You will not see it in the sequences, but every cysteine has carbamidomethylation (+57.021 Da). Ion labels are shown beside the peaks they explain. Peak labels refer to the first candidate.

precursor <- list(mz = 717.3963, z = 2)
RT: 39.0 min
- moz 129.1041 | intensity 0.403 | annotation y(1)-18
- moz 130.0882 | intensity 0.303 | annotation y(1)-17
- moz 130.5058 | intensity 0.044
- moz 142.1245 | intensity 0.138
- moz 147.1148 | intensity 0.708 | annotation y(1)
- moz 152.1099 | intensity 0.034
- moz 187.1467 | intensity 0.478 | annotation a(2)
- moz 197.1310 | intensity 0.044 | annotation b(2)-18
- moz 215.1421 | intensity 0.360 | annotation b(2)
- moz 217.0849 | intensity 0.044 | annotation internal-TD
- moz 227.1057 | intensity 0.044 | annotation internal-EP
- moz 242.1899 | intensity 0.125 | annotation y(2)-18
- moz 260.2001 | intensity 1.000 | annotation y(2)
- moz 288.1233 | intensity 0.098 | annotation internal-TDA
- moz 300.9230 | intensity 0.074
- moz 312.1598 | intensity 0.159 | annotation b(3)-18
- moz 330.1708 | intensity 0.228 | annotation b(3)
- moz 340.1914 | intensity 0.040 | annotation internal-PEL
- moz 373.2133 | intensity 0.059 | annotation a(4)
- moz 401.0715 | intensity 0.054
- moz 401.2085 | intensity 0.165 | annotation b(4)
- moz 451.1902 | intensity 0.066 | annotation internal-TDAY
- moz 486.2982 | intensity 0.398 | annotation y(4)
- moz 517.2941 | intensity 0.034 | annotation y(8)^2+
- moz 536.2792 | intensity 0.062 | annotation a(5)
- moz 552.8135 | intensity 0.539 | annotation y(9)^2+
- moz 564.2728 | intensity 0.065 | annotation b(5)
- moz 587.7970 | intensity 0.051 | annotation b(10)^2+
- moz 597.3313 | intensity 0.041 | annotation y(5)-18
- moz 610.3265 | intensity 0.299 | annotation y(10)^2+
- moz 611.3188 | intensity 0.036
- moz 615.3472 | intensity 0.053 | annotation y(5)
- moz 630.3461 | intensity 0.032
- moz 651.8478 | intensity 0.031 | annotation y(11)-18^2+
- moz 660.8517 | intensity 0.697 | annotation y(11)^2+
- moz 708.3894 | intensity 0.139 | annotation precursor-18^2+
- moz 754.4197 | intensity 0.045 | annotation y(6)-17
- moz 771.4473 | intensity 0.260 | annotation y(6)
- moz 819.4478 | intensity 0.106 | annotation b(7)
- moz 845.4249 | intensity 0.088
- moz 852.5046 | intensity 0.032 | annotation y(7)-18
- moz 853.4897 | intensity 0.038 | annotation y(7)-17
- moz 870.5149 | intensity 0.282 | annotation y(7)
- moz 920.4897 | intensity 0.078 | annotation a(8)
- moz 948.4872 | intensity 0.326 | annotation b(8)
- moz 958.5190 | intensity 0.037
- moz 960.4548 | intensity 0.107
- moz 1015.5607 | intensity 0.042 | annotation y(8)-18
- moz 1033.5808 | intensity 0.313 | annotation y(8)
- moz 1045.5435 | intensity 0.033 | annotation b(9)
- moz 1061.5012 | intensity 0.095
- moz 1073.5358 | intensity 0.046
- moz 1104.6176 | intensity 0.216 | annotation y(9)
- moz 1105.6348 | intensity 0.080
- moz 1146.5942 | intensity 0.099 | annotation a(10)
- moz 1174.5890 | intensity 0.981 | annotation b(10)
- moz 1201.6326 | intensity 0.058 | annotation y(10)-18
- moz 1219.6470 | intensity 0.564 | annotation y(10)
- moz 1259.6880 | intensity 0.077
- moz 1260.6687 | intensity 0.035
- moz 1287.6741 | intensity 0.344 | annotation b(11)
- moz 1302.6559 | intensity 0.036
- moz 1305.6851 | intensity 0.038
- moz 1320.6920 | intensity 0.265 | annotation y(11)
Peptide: ITDAYVREPELK, almost certain
Modified residues: none; Backbone bonds with an ion: 11 of 11; Measured neutral mass: 1432.778 Da

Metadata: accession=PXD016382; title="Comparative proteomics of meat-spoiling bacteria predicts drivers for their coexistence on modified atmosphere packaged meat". The sample: material: bacterial cells; medium: meat simulation medium; time: exponential growth phase. The protease here was trypsin. Precursors were fragmented using HCD; instrument: Q Exactive HF-X.